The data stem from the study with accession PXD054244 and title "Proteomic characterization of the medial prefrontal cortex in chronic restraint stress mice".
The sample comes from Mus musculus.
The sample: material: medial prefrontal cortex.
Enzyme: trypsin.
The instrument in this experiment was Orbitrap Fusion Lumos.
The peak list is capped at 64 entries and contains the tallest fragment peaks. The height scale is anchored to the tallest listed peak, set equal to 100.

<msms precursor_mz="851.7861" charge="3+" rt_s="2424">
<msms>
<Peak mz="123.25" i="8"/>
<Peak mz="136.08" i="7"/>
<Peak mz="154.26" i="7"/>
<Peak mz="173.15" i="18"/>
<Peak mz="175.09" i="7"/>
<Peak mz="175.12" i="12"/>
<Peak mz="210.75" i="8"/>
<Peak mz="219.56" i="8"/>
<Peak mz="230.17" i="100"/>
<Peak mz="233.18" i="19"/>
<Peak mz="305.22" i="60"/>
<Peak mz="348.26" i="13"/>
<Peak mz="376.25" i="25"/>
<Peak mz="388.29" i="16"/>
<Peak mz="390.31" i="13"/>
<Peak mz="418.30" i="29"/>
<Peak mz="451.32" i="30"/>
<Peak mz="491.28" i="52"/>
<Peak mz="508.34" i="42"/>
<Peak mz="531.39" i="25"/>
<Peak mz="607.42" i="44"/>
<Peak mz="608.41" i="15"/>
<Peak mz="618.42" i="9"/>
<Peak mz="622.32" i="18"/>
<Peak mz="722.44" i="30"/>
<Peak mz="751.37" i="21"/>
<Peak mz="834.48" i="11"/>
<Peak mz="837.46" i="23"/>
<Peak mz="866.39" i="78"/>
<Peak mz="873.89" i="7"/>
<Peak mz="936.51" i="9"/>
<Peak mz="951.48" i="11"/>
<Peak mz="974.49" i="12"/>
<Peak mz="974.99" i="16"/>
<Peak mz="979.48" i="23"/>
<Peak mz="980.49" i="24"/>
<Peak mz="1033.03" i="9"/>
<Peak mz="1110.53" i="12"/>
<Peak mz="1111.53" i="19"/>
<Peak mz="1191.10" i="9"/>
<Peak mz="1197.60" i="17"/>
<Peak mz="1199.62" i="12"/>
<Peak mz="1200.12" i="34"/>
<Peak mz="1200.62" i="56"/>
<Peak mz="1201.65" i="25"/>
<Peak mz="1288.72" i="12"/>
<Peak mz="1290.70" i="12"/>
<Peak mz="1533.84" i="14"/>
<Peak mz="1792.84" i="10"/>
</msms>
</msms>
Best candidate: (+304.21)-ADMEDLMSSK(+304.21)DDVGK(+304.21) (0.99)
Mods: a TMTpro tag on the N-terminus, a TMTpro tag on K10 and a TMTpro tag on K15
Precursor error: +3.2 ppm
Cleavages seen: 12 of 14
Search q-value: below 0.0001
From protein: Myosin-10 (Myh10, Q61879)
Protein positions: 1511-1525
Observed mass: 2552.336 Da
Labelled peaks: 866.39 [b(5)]; 305.22 [tag ion]; 491.28 [b(2)]; 607.42 [y(3)]; 508.34 [y(2)]; 722.44 [y(4)]; 451.32 [y(1)]; 376.25 [b(1)]; 980.49 [b(6) M+1]; 979.48 [b(6)]; 837.46 [y(5)]; 751.37 [b(4)]; 622.32 [b(3)]; 348.26 [a(1)]; 1110.53 [b(7)]; 951.48 [a(6)]